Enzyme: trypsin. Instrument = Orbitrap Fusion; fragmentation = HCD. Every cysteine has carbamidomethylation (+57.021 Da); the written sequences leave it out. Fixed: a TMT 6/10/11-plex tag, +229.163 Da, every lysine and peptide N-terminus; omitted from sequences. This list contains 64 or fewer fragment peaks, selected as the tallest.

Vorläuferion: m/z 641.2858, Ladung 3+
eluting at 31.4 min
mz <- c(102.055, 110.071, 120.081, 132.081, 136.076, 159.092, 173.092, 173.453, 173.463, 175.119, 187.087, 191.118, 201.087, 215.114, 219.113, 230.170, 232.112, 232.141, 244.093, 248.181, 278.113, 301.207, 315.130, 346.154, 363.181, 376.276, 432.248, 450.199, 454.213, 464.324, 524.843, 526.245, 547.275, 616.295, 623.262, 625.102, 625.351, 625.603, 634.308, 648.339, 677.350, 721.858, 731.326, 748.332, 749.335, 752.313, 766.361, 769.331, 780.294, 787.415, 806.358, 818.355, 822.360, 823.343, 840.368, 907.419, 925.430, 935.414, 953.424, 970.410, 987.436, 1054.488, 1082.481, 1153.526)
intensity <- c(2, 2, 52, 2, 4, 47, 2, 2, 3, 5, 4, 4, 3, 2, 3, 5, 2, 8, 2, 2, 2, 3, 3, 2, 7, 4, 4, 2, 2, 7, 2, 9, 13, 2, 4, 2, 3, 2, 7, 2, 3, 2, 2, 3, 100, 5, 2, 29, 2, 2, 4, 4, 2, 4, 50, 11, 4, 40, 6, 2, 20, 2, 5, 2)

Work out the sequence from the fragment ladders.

The uncharged mass of the precursor at m/z 641.2858 (3+) is 1920.836 Da.

y-ion series, C-terminus onward, starting at 19.018 (water plus a proton):
y1 175.119: +156.101 = R
y2 232.141: +57.022 = G
y3 363.181: +131.040 = M
y4 526.245: +163.064 = Y
y6 769.331: +243.086 = a gap consistent with D + Q, or E + N, or G + W
y7 840.368: +71.037 = A
y8 987.436: +147.068 = F
MH+ exceeds the last y ion by 934.41, corresponding to a gap that this step does not resolve

b series, N-terminal end first, starting from the mass of a proton (1.007):
b1 301.207: +300.200 = A with the terminal +229.16
b2 432.248: +131.041 = M
b3 547.275: +115.027 = D
b4 634.308: +87.033 = S
b5 749.335: +115.027 = D
b6 935.414: +186.079 = W
b7 1082.481: +147.067 = F
b8 1153.526: +71.045 = A

Partial sequence: AMDSDWFA(243.086 Da)YMGR.

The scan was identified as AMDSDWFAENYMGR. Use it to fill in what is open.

The gap of 243.086 is EN, calculated 243.086.
Peptide mass: 1920.834 Da (calculated).

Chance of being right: 0.99
Fragment annotation: 102.06 imm. E, 120.08 imm. F, 136.08 imm. Y, 159.09 imm. W, 173.09 AE-CO internal, 175.12 y1, 191.12 FA-CO internal, 201.09 AE internal, 215.11 y2-NH3, 219.11 FA internal, 230.17 tag ion, 232.14 y2, 244.09 EN internal, 278.11 NY internal, 301.21 b1, 315.13 AEN internal, 346.15 y3-NH3, 363.18 y3, 432.25 b2, 526.25 y4, 547.28 b3, 616.30 b4-H2O, 623.26 y5-NH3, 634.31 b4, 731.33 b5-H2O, 749.34 b5, 769.33 y6, 822.36 y7-H2O, 823.34 y7-NH3, 840.37 y7, 907.42 a6, 935.41 b6, 970.41 y8-NH3, 987.44 y8, 1054.49 a7, 1082.48 b7, 1153.53 b8